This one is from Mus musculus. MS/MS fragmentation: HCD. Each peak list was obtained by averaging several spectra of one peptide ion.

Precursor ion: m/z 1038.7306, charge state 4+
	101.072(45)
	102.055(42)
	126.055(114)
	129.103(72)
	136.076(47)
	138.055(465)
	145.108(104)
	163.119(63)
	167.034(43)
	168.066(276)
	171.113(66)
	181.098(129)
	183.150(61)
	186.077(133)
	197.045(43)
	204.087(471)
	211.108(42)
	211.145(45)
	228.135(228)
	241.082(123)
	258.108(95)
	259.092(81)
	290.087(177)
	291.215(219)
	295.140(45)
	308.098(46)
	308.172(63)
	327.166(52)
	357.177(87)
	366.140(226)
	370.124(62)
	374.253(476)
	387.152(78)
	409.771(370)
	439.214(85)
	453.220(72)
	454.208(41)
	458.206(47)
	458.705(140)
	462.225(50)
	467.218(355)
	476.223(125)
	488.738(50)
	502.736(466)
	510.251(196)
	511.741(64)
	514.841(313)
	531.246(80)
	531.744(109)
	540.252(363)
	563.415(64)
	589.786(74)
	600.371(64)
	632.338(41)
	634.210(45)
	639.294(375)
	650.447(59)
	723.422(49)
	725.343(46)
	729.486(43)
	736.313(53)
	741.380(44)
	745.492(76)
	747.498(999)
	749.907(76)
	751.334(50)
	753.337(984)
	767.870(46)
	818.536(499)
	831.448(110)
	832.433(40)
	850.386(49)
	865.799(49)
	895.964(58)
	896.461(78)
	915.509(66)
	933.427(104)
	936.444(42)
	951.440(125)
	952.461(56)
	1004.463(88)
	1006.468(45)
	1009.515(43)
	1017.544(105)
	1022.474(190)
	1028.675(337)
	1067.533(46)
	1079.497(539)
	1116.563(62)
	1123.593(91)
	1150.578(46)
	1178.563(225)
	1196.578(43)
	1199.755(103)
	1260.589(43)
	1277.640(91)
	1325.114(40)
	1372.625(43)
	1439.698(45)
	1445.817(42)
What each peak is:
101.072	Q immonium
102.055	E immonium
136.076	Y immonium
145.108	cleaved tag
183.150	int. PI-CO
211.145	int. PI
228.135	int. VQ
241.082	int. EE-H2O
258.108	int. QE
259.092	int. EE
291.215	y1
308.172	b1
327.166	int. PTAG
357.177	int. VQE
374.253	y4^2
387.152	int. QEE
409.771	y5^2
439.214	b2
510.251	b3
514.841	y7^2
563.415	y2
600.371	y9^2
639.294	b4
650.447	y3
725.343	a5
729.486	y4-H2O
736.313	b5-NH3
741.380	y11^2
747.498	y4
749.907	y12-H3PO4^2
753.337	b5
818.536	y5
831.448	y13-H3PO4^2
850.386	b6
895.964	y14-H3PO4^2
896.461	y14-H3PO4^2 13C
933.427	b7-H2O
936.444	y14-NH3^2
951.440	b7
1004.463	b8-H2O
1022.474	b8
1028.675	y7
1079.497	b9
1150.578	a10
1178.563	b10
1277.640	b11
Candidates, best first:
* (+144.10)-YMAENPTAGVVQEEEEDNLEYDS(+79.97)DGNPIAPSK(+144.10)K(+144.10): 0.99
Modified residues: an iTRAQ 4-plex tag on the N-terminus, phosphorylation on S23, an iTRAQ 4-plex tag on K32 and an iTRAQ 4-plex tag on K33
Calculated mass: 4150.8932 Da
Explained intensity: 59%
Protein: ATP-dependent RNA helicase DDX42 (Ddx42, Q810A7)
Species: Mus musculus
Order not shown by the fragments: Q12-D22, S23-D24, G25-N26, P27-I28